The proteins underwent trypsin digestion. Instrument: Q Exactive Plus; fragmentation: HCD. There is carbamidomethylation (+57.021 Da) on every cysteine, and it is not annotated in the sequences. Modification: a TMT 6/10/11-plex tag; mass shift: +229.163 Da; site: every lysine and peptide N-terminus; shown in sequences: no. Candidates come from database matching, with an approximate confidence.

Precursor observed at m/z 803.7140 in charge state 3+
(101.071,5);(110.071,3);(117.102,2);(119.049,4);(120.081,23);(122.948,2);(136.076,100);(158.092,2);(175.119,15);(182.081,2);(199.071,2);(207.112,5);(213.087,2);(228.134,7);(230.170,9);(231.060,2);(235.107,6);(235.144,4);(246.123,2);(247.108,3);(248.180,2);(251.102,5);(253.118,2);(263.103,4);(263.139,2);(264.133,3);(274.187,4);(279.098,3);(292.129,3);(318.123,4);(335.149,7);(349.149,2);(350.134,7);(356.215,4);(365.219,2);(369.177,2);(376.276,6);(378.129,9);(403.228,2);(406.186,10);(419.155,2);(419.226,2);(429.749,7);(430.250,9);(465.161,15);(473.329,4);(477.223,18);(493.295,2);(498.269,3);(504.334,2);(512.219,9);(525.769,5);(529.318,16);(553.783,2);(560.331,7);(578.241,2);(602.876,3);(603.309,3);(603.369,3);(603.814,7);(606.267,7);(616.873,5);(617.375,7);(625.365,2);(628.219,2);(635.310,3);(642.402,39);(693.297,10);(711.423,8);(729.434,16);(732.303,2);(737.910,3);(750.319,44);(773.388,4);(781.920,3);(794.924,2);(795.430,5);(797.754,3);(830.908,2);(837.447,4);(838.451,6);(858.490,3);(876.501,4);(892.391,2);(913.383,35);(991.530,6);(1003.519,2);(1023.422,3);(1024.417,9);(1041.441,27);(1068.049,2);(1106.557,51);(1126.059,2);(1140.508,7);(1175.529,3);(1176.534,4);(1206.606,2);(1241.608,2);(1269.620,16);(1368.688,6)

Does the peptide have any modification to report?
No modification to report.

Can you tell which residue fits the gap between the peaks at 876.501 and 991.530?
Difference 115.029, in line with aspartate (D) (residue mass 115.027).

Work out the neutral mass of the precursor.
2408.120 Da, from (m/z − 1.00728) × 3.

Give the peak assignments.
101.071 (imm. Q); 120.081 (imm. F); 136.076 (imm. Y); 158.092 (y1-17); 175.119 (y1); 207.112 (internal SF-28); 228.134 (internal VQ); 230.170 (intact tag); 231.060 (internal DD); 235.107 (internal SF); 235.144 (internal YV-28); 251.102 (internal DY-28); 263.103 (internal FD); 263.139 (internal YV); 264.133 (internal QY-28); 279.098 (internal DY); 292.129 (internal QY); 318.123 (y2-17); 335.149 (y2); 349.149 (internal QYG); 350.134 (internal SFD); 378.129 (internal FDD); 406.186 (y3); 430.250 (b2); 465.161 (internal SFDD); 477.223 (y4); 512.219 (y9-18^2+); 529.318 (b3); 606.267 (y5); 642.402 (b4); 693.297 (y6); 711.423 (b5-18); 729.434 (b5); 732.303 (y7-18); 750.319 (y7); 858.490 (b6-18); 876.501 (b6); 913.383 (y8); 991.530 (b7); 1023.422 (y9-18); 1024.417 (y9-17); 1041.441 (y9); 1106.557 (b8); 1140.508 (y10); 1269.620 (b9); 1368.688 (b10)

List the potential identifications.
AEVISFDDYVQYGSEAACR (99%)